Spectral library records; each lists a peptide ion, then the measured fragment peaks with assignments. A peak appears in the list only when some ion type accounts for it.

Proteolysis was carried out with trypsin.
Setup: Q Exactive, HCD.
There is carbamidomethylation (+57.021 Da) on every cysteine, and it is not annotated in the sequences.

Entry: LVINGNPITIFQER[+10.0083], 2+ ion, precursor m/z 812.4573
pic 101.072 / 8.1 "imm(Q)"
pic 120.081 / 26.1 "imm(F)"
pic 183.148 / 10.7 "int PI-CO"
pic 185.128 / 38.2 "y1"
pic 185.165 / 55.0 "a2"
pic 211.145 / 11.4 "int PI"
pic 213.160 / 67.8 "b2"
pic 589.295 / 14.1 "y4"
pic 803.430 / 13.5 "y6"
pic 916.502 / 11.1 "y7"
pic 1013.570 / 100.0 "y8"
pic 1184.619 / 14.4 "y10"
pic 1298.663 / 34.8 "y11"
Certainty: 99%

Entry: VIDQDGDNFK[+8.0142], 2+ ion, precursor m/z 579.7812
pic 101.072 / 9.1 "imm(Q)"
pic 120.081 / 7.4 "imm(F)"
pic 137.117 / 19.1 "y1-H2O"
pic 155.127 / 11.5 "y1"
pic 185.165 / 100.0 "a2"
pic 201.124 / 8.2 "int ID-CO"
pic 213.160 / 21.5 "b2"
pic 229.119 / 3.1 "int ID"
pic 244.094 / 9.7 "int DQ"
pic 302.195 / 3.8 "y2"
pic 328.187 / 7.9 "b3"
pic 399.215 / 2.9 "y3-NH3"
pic 416.236 / 6.7 "y3"
pic 588.288 / 16.1 "y5"
pic 703.316 / 10.9 "y6"
pic 814.347 / 11.1 "y7-NH3"
pic 831.369 / 4.4 "y7"
pic 929.371 / 4.3 "y8-NH3"
pic 946.400 / 38.5 "y8"
pic 1059.470 / 4.6 "y9"
Certainty: 99%

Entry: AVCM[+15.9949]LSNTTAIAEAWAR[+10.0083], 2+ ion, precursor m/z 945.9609
pic 133.043 / 44.5 "imm(C(cam))"
pic 143.119 / 16.4 "a2"
pic 171.113 / 16.1 "b2"
pic 185.128 / 49.4 "y1"
pic 202.082 / 8.4 "int SN"
pic 256.165 / 17.6 "y2"
pic 308.075 / 61.1 "int CM[+15.9949]"
pic 331.143 / 54.1 "b3"
pic 387.169 / 24.2 "int EAW"
pic 421.157 / 20.9 "int CM[+15.9949]L"
pic 442.245 / 27.3 "y3"
pic 478.179 / 22.3 "b4"
pic 508.193 / 7.0 "int CM[+15.9949]LS"
pic 513.285 / 30.6 "y4"
pic 563.269 / 15.8 "a5"
pic 591.262 / 7.5 "b5"
pic 642.316 / 17.7 "y5"
pic 713.363 / 61.8 "y6"
pic 826.438 / 25.2 "y7"
pic 851.893 / 8.5 "y15-H2O 2+"
pic 897.484 / 34.0 "y8"
pic 998.528 / 44.8 "y9"
pic 1099.573 / 30.2 "y10"
pic 1196.579 / 15.3 "y11-NH3"
pic 1213.621 / 52.9 "y11"
pic 1282.638 / 7.9 "y12-H2O"
pic 1283.611 / 14.1 "y12-NH3"
pic 1300.661 / 100.0 "y12"
pic 1395.717 / 7.5 "y13-H2O"
pic 1413.742 / 35.0 "y13"
Certainty: 99%

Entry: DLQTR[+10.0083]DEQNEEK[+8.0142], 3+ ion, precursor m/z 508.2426
pic 101.072 / 10.5 "imm(Q)"
pic 102.056 / 10.1 "imm(E)"
pic 137.117 / 24.2 "y1-H2O"
pic 155.128 / 14.4 "y1"
pic 201.124 / 100.0 "a2"
pic 216.098 / 5.3 "int NE-CO"
pic 226.083 / 1.2 "int NE-H2O"
pic 229.119 / 11.7 "b2"
pic 244.093 / 3.3 "int NE"
pic 259.091 / 1.2 "int EE"
pic 266.160 / 10.3 "y2-H2O"
pic 284.170 / 11.9 "y2"
pic 395.200 / 3.6 "y3-H2O"
pic 413.209 / 1.5 "y3"
pic 511.252 / 1.4 "int QTR[+10.0083]D"
pic 527.257 / 3.6 "y4"
pic 533.249 / 3.5 "y8 2+"
pic 574.770 / 2.5 "y9-H2O 2+"
pic 575.264 / 2.9 "y9-NH3 2+"
pic 583.775 / 21.0 "y9 2+"
pic 638.292 / 4.2 "y5-NH3"
pic 638.798 / 9.9 "y10-H2O 2+"
pic 639.292 / 22.4 "y10-NH3 2+"
pic 647.804 / 26.2 "y10 2+"
pic 704.348 / 1.0 "y11 2+"
Certainty: 99%